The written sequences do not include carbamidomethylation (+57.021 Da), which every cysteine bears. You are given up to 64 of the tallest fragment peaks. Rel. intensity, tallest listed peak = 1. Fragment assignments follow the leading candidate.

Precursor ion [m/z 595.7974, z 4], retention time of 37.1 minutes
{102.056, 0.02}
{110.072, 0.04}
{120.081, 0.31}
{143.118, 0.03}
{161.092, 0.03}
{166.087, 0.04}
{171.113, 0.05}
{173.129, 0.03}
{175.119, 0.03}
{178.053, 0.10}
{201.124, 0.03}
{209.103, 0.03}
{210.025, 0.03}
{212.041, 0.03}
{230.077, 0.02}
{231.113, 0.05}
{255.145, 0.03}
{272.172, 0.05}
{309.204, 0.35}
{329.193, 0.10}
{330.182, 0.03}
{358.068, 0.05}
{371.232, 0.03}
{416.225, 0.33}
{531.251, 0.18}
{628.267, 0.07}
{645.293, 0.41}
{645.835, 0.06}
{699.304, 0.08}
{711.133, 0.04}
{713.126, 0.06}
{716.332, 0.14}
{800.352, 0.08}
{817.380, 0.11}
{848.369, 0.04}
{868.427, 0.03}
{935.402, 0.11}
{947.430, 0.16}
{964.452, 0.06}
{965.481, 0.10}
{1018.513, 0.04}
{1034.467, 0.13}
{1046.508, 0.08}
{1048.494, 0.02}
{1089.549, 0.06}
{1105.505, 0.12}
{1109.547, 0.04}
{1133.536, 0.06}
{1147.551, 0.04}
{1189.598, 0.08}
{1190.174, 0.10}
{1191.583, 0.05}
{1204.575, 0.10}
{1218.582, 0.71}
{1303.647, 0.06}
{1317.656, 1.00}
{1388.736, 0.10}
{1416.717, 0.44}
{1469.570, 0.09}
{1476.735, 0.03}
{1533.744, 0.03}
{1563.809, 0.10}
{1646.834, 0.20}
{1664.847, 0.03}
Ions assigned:
ion	m/z
y1 +R	175.12
y2 +P	272.17
y3 +G	329.19
y4 +S	416.23
y5 +D	531.25
y6 +N	645.29
y7 +A	716.33
y8 +T	817.38
y9 +F	964.45
b2 +LG	171.11
b4 +IS	371.23
b9	1018.51
b10 +A	1089.55
b11 +E	1218.58
b12 +V	1317.66
b13 +V	1416.72
b14 +F	1563.81
b15 +T	1664.85
y2-NH3	255.15
y6-NH3	628.27
y7-NH3	699.30
y8-NH3	800.35
y9-NH3	947.43
b15-H2O	1646.83
a2	143.12
a13	1388.74
internal IS-CO	173.13
internal IS	201.12
internal HA	209.10
internal ND	230.08
E immonium	102.06
H immonium	110.07
F immonium	120.08
Matches:
  LGISPFHEHAEVVFTANDSGPR (0.99)
PTMs: none; Monoisotopic mass: 2379.1608 Da; Backbone bonds with an ion: 15 of 21; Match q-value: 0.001; Order taken from the database: L1-G2, I3-S4, P5-H9

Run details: Derived from Homo sapiens. Recorded for this sample: material: serum. Sample preparation did not include digestion with a protease. The instrument used was Q Exactive.